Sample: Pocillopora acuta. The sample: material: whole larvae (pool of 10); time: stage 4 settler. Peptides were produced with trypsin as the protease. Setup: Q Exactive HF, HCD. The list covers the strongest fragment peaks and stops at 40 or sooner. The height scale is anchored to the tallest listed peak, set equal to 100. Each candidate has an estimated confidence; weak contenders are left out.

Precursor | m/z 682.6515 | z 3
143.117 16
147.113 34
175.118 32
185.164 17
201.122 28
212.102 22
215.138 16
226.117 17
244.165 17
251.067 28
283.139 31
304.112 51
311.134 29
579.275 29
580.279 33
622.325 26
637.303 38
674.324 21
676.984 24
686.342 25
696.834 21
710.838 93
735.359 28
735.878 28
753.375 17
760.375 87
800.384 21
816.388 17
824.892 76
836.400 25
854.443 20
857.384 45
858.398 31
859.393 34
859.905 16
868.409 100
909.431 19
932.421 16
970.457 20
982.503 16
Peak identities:
mz,ion
175.118,y1 +R
622.325,y5
580.279,y9^2
637.303,y10^2 +N
710.838,y11^2 +F
760.375,y12^2 +V
824.892,y13^2 +E
868.409,y14^2 +S
311.134,b4
212.102,a3
283.139,a4
Sequence: [Gln->pyro-Glu]-QAGASEVFNHREDGYVQR (0.90)
Modifications: cyclisation to pyroglutamate on the N-terminus | Elemental formula: C87H128N28O30 | Precursor mass error: -1.2 ppm | Intensity explained: 45% | Bonds covered: 8 of 17 | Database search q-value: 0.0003 | Measured neutral mass: 2044.933 Da